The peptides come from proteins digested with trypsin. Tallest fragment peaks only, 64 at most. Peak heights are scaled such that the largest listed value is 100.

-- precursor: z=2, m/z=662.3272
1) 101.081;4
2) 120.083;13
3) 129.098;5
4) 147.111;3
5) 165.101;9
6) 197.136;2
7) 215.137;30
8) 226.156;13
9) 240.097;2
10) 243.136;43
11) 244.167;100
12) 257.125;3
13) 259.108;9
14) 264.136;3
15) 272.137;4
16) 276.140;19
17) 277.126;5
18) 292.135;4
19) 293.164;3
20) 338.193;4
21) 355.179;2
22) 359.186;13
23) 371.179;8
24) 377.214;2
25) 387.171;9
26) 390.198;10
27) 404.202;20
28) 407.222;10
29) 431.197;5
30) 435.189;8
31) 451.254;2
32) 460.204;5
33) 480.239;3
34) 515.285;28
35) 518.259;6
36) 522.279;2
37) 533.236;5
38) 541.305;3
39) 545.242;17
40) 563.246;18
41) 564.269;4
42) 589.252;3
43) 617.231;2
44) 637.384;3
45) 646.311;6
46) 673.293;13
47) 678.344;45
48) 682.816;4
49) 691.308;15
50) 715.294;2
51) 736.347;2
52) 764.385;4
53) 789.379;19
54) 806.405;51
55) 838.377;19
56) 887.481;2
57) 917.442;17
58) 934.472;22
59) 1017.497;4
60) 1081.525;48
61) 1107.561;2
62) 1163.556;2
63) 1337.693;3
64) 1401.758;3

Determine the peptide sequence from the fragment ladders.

The neutral mass of the precursor (m/z 662.3272, 2+) is 1322.640 Da.

y-ion series, C-terminus onward, starting at 19.018 (water plus a proton):
y1 147.111: +128.093 = K
y2 244.167: +97.056 = P
y3 359.186: +115.019 = D
y(n) 515.285: +156.099 = tentatively R, or G + V, order unknown
y(n) 678.344: +163.059 = Y
y(n) 806.405: +128.061 = Q
y(n) 934.472: +128.067 = Q
y(n) 1081.525: +147.053 = F
Final y -> MH+: 242.12 = tentatively E + L/I, or K + N, order unknown

Reading the b ions from the N-terminus, with a proton (1.007) as the start:
b2 243.136: +242.129 = tentatively E + L/I, or K + N, order unknown
b3 390.198: +147.062 = F
b4 518.259: +128.061 = Q
b5 646.311: +128.052 = Q

These singly charged ions give only part of the sequence: (242.129 Da)FQQY(156.099 Da)DPK.

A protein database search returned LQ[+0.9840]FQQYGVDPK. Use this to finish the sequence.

Gap 242.129 -> LQ[+0.9840] (242.127)
Gap 156.099 -> GV (156.090)
The peptide's calculated mass is 1322.651 Da.

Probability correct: 0.98
Interpreted peaks:
  147.111 y1 +K
  244.167 y2 +P
  359.186 y3 +D
  515.285 y5 +GV
  678.344 y6 +Y
  806.405 y7 +Q
  934.472 y8 +Q
  1081.525 y9 +F
  243.136 b2 +LQ[+0.9840]
  390.198 b3 +F
  518.259 b4 +Q
  646.311 b5 +Q
  129.098 y1-H2O
  226.156 y2-H2O
  789.379 y7-NH3
  917.442 y8-NH3
  215.137 a2
  257.125 internal QQ
  435.189 internal YGVD
  533.236 internal Q[+0.9840]FQQ
  120.083 immonium F